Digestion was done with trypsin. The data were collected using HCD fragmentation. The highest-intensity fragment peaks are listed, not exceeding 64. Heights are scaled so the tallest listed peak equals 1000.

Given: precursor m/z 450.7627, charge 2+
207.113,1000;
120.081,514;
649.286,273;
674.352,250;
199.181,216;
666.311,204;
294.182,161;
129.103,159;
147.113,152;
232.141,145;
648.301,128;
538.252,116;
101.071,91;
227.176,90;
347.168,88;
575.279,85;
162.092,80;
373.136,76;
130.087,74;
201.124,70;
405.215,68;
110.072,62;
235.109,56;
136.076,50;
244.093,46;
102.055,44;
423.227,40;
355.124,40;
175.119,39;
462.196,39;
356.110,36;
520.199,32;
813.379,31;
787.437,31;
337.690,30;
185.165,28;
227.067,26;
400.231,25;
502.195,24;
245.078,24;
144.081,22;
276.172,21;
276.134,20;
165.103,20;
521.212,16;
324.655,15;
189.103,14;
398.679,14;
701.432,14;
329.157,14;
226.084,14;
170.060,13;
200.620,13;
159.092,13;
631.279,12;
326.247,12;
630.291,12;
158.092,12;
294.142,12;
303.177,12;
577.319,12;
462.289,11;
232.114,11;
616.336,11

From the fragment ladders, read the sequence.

Precursor (2+) at m/z 450.7627: neutral mass 899.511 Da.

In the y series, reading runs from the C-terminus and begins at water plus a proton (19.018):
y1 175.119: +156.101 = R
y2 232.141: +57.022 = G
y3 347.168: +115.027 = tentatively D
y4 462.196: +115.028 = D
y5 575.279: +113.083 = L/I
y6 674.352: +99.073 = V
y7 787.437: +113.085 = L/I
End of the y ladder to MH+: 113.08 = L/I

Beginning at a proton (1.007), read the b ions from the N-terminus:
b2 227.176: +226.169 = tentatively L/I + L/I
b3 326.247: +99.071 = V

Partial sequence: LLVLD<gap 115.027>GR. L is written for L/I.

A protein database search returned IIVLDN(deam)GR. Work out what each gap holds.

Gap 115.027 -> N(deam) (115.027)
The whole peptide comes to 899.508 Da, against 899.511 measured.

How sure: confident, 99%
Peak identities: 175.119 (y1) | 232.141 (y2) | 347.168 (y3) | 462.196 (y4) | 575.279 (y5) | 674.352 (y6) | 787.437 (y7) | 227.176 (b2) | 326.247 (b3) | 158.092 (y1-NH3) | 329.157 (y3-H2O) | 199.181 (a2)